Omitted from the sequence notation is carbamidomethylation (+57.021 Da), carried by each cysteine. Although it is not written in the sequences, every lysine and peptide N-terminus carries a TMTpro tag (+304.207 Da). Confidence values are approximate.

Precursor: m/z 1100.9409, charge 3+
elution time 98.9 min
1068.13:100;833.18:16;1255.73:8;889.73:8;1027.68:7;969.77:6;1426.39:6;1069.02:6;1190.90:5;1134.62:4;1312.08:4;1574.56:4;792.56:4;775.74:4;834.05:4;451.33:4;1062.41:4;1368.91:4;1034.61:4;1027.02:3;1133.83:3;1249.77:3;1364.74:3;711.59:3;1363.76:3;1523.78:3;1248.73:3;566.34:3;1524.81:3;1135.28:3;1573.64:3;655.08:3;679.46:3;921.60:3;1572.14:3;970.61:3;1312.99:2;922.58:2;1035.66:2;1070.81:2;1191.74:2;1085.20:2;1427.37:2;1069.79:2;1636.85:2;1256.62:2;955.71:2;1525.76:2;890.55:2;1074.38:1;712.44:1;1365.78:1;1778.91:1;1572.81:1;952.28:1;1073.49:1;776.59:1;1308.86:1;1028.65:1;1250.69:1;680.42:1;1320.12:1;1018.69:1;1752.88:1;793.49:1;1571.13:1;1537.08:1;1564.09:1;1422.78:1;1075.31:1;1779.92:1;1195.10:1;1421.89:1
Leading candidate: EKIEAELQDICN(deam)DVLELLDK (0.90)
Modified residues: deamidation on N12 | Elemental formula: C126[13C]21H245N27[15N]6O48S | Monoisotopic mass: 3299.7992 Da | Precursor error: +0.5 ppm | Explained intensity: 29% | Cleavages seen: 13 of 19 | Source protein: 14-3-3 protein beta/alpha (YWHAB, P31946) | Residues: 86-105 | Organism: Homo sapiens | Precursor neutral mass: 3299.801 Da
Labelled peaks:
451.33  y1
566.34  y2
655.08  b6++
679.46  y3
680.42  y3 isotope
711.59  b7++
792.56  y4
793.49  y4 isotope
833.18  b9++
889.73  b10++
921.60  y5
969.77  b11++
1027.02  b12++
1034.61  y6
1035.66  y6 isotope
1133.83  y7
1190.90  b15++
1248.73  y8
1363.76  y9
1364.74  y9 isotope
1523.78  y10
1524.81  y10 isotope
1636.85  y11

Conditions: This one is from Homo sapiens. Sample details: material: retina (macular punch inferior to fovea); mixed in multiplex: post-mortem interval 12 h and 18 h, 7 donors; fraction: high pH fraction 25% acetonitrile. Cleavage enzyme: trypsin. Fragmentation was carried out by CID, with Orbitrap Eclipse as the instrument. Fragment tolerance: 0.5 m/z.